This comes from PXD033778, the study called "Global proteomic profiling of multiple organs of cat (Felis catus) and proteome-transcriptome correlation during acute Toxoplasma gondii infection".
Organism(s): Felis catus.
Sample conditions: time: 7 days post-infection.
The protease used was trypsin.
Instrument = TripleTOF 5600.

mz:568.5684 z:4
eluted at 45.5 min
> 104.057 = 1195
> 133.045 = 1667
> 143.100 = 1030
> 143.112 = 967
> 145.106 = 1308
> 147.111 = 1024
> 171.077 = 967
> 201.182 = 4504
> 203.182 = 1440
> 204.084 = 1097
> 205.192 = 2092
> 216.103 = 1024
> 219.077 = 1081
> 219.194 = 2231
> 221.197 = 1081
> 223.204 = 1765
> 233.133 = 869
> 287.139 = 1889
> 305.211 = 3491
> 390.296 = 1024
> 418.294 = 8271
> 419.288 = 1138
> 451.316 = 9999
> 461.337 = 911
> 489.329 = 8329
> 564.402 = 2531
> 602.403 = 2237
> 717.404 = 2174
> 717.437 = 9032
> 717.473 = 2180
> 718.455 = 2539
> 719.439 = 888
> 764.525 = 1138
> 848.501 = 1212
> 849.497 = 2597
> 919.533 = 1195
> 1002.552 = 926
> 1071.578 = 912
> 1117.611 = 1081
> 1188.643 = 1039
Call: [iTRAQ8plex]-LALDMATNAAC[Carbamidomethyl]ASLLK[iTRAQ8plex] [confident, 99%]
PTMs: an iTRAQ 8-plex tag on the N-terminus, carbamidomethylation on C11 and an iTRAQ 8-plex tag on K16; Formula: C84[13C]14H171N25[15N]2O29S2; Precursor error: -6.3 ppm; Explained intensity: 53%; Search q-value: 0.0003; Protein: Osteoclast stimulating factor 1 (OSTF1, A0ABI7YNR4); Taxon: Felis catus; Order taken from the database: L3-D4, T7-A12, S13-L14
Fragment annotation: 451.316 y1, 717.437 b4, 489.329 b2, 418.294 b1, 305.211 cleaved tag, 564.402 y2, 848.501 b5, 919.533 b6, 764.525 y4, 1188.643 b9-NH3, 390.296 a1, 1002.552 b7-H2O, 461.337 a2